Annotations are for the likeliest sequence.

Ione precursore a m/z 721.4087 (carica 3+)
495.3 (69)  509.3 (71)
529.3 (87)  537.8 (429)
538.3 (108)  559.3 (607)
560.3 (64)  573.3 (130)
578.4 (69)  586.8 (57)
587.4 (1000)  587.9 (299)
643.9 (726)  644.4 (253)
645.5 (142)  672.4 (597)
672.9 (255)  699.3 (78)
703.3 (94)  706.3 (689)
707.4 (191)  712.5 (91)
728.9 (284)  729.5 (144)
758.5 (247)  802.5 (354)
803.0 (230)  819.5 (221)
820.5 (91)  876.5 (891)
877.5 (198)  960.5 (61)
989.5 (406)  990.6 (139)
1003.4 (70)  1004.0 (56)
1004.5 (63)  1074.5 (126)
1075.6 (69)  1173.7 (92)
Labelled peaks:
m/z 559.3: y5+
m/z 706.3: y6+ +F
m/z 819.5: y7+ +I
m/z 876.5: y8+ +G
m/z 989.5: y9+ +L
m/z 495.3: y9++
m/z 573.3: y11++ +GV
m/z 703.3: y14++ +SDG
m/z 758.5: b5+
m/z 960.5: b7+ +SD
m/z 509.3: b8++ +G
m/z 1074.5: b9+ +G
m/z 537.8: b9++
m/z 1173.7: b10+ +V
m/z 587.4: b10++
m/z 643.9: b11++ +L
m/z 672.4: b12++ +G
m/z 728.9: b13++ +I
m/z 802.5: b14++ +F
m/z 578.4: b10-H2O++
m/z 560.3: y5+ M+1
m/z 707.4: y6+ M+1
m/z 820.5: y7+ M+1
m/z 877.5: y8+ M+1
m/z 990.6: y9+ M+1
m/z 1075.6: b9+ M+1
Leading candidate: [TMTpro]-ALGVLSDGGVLGIFPEGTR (confident)
Modified residues: a TMTpro tag on the N-terminus | Calculated monoisotopic mass: 2161.2068 Da | Error: -1.1 ppm | Backbone bonds with an ion: 9 of 18 | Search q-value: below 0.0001

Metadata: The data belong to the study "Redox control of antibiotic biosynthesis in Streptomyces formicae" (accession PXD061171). The biological source of the sample is Streptomyces formicae. Experimental condition: material: whole-cell biomass; medium: SFM agar; time: 5 days growth. Digestion of the proteins employed trypsin. Instrument = Orbitrap Eclipse; fragmentation = CID. Fragment tolerance: 0.5 m/z.